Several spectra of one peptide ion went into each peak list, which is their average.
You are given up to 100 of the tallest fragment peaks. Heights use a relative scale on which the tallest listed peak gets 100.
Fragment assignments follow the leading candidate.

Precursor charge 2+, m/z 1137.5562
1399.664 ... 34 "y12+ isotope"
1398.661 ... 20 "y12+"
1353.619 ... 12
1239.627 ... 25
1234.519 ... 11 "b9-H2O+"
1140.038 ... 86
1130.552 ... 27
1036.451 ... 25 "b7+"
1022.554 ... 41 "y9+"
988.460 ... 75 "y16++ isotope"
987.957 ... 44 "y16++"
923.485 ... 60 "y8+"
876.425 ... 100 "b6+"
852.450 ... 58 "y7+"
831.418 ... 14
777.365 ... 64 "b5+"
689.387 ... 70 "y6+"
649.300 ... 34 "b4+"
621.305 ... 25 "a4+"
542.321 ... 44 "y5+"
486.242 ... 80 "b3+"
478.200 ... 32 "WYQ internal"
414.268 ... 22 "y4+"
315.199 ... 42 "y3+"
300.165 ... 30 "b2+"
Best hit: LWWYQVC[Carbamidomethyl]SEVAYFQVAPK
Reliability: 99%
Molecular formula: C110H152N24O27S
Calculated mass: 2273.0979 Da
Matched intensity: 85%
Bond coverage: 13 of 17

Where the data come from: Organism(s): Zea mays. Fragmentation technique: CID.